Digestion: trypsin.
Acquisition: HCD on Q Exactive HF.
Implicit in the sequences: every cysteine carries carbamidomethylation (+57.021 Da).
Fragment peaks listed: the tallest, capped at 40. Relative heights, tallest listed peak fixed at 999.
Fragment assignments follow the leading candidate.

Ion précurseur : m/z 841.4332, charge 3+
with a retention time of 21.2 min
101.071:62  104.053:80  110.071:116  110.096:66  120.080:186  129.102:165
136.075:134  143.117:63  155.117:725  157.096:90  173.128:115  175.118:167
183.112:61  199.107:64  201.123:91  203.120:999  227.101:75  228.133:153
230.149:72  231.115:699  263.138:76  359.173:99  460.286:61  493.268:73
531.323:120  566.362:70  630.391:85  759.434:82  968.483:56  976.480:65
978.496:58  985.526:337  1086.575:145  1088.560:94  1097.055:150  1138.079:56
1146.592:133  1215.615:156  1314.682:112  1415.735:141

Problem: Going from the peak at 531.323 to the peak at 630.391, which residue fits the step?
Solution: The spacing comes out at 99.068. That corresponds to valine (V), residue mass 99.068.

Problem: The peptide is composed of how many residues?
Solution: Peptide length = 24 residues.

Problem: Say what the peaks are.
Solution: 175.118 y1+ +R | 460.286 y4+ +ATL | 531.323 y5+ +A | 630.391 y6+ +V | 759.434 y7+ +E | 985.526 y9+ +PE | 493.268 y9++ | 1086.575 y10+ +T | 1215.615 y11+ +E | 1314.682 y12+ +V | 1415.735 y13+ +T | 976.480 y18++ | 1097.055 y21++ +GAI | 1146.592 y22++ +V | 231.115 b2+ +VM | 1138.079 y22-NH3++ | 203.120 a2+ | 129.102 int. VG-CO | 157.096 int. VG | 173.128 int. TV-CO | 183.112 int. TV-H2O | 199.107 int. TP | 201.123 int. TV | 227.101 int. PE | 228.133 int. VGA | 359.173 int. MVGA | 104.053 Imm-M | 110.071 Imm-H

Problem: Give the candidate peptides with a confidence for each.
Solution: VMVGAIDVANHTVETPEEVAATLR
Match confidence: high